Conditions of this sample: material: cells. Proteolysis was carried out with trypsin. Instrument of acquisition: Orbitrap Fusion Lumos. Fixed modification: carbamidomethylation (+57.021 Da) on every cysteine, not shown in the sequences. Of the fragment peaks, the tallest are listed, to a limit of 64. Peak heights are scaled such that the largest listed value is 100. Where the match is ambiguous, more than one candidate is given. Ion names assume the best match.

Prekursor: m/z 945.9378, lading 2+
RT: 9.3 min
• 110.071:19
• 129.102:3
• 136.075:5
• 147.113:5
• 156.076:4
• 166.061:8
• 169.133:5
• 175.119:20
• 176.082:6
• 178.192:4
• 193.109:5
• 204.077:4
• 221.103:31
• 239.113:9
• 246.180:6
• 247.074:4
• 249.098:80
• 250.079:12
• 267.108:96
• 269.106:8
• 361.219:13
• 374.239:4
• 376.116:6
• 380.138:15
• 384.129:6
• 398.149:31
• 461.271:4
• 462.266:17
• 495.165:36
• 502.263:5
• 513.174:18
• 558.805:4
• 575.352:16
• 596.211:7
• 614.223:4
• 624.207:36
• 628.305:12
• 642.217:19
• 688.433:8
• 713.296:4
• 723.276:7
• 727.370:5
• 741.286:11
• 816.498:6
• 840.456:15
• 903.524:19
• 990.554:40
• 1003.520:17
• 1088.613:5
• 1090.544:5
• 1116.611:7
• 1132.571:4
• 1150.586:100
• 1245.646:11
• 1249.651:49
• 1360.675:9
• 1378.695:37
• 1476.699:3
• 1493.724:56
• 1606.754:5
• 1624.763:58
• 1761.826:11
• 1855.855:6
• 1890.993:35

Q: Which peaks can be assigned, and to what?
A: [(175.119, "y(1)+"), (361.219, "y(3)+"), (462.266, "y(4)+"), (575.352, "y(5)+"), (688.433, "y(6)+"), (816.498, "y(7)+"), (903.524, "y(8)+"), (990.554, "y(9)+"), (1150.586, "y(10)+"), (1249.651, "y(11)+"), (1378.695, "y(12)+"), (1493.724, "y(13)+"), (1624.763, "y(14)+"), (1761.826, "y(15)+"), (267.108, "b(2)+"), (398.149, "b(3)+"), (513.174, "b(4)+"), (642.217, "b(5)+"), (741.286, "b(6)+"), (1132.571, "y(10)-H2O+"), (1360.675, "y(12)-H2O+"), (1476.699, "y(13)-NH3+"), (1606.754, "y(14)-H2O+"), (249.098, "b(2)-H2O+"), (380.138, "b(3)-H2O+"), (495.165, "b(4)-H2O+"), (624.207, "b(5)-H2O+"), (723.276, "b(6)-H2O+"), (239.113, "a(2)+"), (614.223, "a(5)+"), (713.296, "a(6)+"), (247.074, "int MD"), (269.106, "int HM"), (376.116, "int MDE"), (110.071, "imm H")]

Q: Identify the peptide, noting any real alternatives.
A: EHMDEVCSSQLLTSVR
ID confidence: confident, 99%

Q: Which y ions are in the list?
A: y1, y3, y4, y5, y6, y7, y8, y9, y10, y11, y12, y13, y14 and y15.

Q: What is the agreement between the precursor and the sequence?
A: The deviation from the calculated m/z of 945.9379 is -0.1 ppm.

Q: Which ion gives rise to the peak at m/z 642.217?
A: Peak m/z 642.217 -> b(5)+: the first 5 residues (EHMDE), charge 1+.

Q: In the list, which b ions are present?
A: b2, b3, b4, b5 and b6.